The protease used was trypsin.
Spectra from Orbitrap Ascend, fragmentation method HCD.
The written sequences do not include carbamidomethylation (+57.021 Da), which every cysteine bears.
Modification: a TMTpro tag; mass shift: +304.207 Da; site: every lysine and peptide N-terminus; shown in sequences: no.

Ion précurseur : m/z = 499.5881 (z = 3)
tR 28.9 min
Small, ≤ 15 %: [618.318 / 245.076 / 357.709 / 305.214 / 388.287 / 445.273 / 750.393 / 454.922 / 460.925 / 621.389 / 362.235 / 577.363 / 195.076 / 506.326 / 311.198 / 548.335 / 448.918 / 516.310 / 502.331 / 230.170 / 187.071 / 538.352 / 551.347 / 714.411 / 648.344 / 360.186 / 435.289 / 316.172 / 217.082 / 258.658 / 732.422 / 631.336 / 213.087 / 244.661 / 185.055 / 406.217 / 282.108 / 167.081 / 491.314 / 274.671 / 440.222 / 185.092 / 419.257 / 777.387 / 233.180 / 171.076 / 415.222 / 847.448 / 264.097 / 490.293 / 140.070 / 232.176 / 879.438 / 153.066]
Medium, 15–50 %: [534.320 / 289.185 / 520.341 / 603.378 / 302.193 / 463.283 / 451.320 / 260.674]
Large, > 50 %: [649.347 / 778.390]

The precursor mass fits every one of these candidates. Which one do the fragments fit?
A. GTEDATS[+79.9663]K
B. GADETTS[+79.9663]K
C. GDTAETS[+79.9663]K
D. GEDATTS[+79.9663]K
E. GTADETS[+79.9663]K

Chosen: E (GTADETS[+79.9663]K). The matched b and y ions number 7 for A, 6 for B, 7 for C, 6 for D and 9 for E.

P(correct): 99%
Marked peaks: 649.347 = b4, 778.390 = b5, 534.320 = b3, 520.341 = y2-H3PO4, 463.283 = b2, 451.320 = y1, 260.674 = y2-H3PO4++, 618.318 = y2, 245.076 = int(DE), 305.214 = intact tag, 445.273 = b2-H2O, 750.393 = a5, 621.389 = y3-H3PO4, 362.235 = b1, 506.326 = a3, 311.198 = y3-H3PO4++, 516.310 = b3-H2O, 187.071 = int(AD), 360.186 = y3++, 435.289 = a2, 217.082 = int(DE-CO), 631.336 = b4-H2O, 879.438 = b6